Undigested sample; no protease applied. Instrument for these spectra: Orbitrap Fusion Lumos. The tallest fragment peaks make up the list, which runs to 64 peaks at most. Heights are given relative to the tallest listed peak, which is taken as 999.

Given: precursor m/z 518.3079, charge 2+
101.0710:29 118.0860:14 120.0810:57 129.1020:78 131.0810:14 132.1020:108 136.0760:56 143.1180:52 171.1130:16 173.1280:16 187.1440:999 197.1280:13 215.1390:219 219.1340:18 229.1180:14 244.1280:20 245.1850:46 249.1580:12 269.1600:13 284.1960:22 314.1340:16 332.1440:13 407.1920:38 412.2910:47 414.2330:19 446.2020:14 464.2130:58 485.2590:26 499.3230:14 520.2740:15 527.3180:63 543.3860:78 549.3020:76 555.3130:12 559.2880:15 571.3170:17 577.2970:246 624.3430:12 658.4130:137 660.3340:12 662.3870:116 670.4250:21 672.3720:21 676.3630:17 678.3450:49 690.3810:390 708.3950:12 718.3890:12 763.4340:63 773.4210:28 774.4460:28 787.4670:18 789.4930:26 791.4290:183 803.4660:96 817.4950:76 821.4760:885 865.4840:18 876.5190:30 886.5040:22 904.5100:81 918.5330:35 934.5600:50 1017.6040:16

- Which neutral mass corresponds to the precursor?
  1034.601 Da, obtained as 2 × (m/z − 1.00728).

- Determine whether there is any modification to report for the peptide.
  None.

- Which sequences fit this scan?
  TLYDKGLLL [high]

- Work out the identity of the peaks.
  187.1440 → a2
821.4760 → y7
215.1390 → b2
791.4290 → b7
658.4130 → y6
132.1020 → y1
803.4660 → y7-H2O
904.5100 → b8
543.3860 → y5
763.4340 → a7
464.2130 → internal-YDKG
136.0760 → immonium Y
143.1180 → internal-GL-CO
934.5600 → y8
678.3450 → b6
412.2910 → internal-KGLL
245.1850 → y2
407.1920 → internal-YDK
876.5190 → a8
773.4210 → b7-H2O
886.5040 → b8-H2O
284.1960 → internal-GLL
244.1280 → internal-DK
414.2330 → internal-DKGL
171.1130 → internal-GL
520.2740 → internal-LYDK
197.1280 → b2-H2O
660.3340 → b6-H2O

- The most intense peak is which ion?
  The ion at m/z 187.1440 is a2, corresponding to the first 2 residues (TL), charge 1+, minus CO.

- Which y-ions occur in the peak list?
  y1, y2, y5, y6, y7 and y8.